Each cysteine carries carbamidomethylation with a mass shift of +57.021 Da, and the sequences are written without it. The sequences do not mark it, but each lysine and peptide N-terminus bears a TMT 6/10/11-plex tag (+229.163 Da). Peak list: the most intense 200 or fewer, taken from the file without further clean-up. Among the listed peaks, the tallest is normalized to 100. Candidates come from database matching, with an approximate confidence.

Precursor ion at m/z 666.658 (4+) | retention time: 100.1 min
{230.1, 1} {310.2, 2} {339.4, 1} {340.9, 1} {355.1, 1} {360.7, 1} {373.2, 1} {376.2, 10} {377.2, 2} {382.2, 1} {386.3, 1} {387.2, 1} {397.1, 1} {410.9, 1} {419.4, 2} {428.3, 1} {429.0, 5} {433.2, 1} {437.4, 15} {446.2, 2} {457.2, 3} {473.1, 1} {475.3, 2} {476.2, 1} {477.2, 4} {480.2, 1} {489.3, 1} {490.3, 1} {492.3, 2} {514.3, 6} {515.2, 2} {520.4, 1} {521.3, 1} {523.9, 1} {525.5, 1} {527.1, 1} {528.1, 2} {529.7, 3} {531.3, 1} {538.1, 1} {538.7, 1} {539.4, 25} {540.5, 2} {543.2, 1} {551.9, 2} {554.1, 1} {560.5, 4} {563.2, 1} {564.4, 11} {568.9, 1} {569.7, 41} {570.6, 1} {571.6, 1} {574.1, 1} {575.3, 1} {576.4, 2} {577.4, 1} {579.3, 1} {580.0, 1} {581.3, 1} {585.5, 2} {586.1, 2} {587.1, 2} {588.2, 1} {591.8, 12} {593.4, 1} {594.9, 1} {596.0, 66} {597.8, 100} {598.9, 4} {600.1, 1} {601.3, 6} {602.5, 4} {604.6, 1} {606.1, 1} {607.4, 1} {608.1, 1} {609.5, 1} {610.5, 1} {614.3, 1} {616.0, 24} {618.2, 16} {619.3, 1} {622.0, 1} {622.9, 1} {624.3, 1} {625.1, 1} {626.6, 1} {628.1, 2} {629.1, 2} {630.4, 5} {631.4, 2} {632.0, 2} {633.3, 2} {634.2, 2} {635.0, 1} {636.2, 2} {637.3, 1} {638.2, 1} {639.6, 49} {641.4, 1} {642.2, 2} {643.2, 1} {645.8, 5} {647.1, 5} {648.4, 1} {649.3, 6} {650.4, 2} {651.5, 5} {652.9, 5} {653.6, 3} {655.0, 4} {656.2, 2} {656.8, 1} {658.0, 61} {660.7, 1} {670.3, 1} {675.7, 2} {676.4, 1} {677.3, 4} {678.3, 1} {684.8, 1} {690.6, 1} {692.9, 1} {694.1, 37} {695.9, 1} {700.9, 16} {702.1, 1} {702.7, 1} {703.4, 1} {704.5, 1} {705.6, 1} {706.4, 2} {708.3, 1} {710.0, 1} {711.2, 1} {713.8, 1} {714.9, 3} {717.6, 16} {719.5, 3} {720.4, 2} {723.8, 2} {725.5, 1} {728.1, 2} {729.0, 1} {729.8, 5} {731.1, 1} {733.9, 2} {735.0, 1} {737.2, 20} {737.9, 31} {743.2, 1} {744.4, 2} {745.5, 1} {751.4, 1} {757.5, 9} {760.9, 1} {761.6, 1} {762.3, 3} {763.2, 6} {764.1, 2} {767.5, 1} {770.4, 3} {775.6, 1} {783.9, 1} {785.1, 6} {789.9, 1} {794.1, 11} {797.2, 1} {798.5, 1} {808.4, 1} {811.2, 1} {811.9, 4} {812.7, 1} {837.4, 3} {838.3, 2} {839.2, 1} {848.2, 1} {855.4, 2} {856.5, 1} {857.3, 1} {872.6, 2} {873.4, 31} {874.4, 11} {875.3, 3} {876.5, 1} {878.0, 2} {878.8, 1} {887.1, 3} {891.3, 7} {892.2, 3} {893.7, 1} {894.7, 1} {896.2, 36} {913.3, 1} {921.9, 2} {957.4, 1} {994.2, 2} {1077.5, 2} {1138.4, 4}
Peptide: IFSSVQWLSGVKPVLSTK, firm
Modifications: only the fixed ones | Share of listed intensity explained: 41% | Protein's organism: Mus musculus | Residues the ladder does not order: I1-Q6, G10-V11, P13-V14
Assignments:
ion	m/z
y1	376.2
y1 iso1	377.2
y6²⁺	437.4
y2	477.2
b7²⁺	539.4
y3	564.4
y12³⁺	591.8
b8²⁺	596.0
y7²⁺	616.0
b9²⁺	639.6
y4	677.3
y4 iso1	678.3
y9²⁺	694.1
b11²⁺	717.6
y10²⁺	737.9
y11²⁺	794.1
y6	873.4
y6 iso1	874.4
b12²⁺	896.2
b14²⁺	994.2
b7	1077.5

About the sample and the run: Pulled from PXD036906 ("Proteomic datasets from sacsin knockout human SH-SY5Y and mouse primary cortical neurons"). The sample is from Mus musculus. Proteins were proteolysed with trypsin. Fragmentation was done with CID. Fragment masses are of low resolution, good to about 0.5 m/z.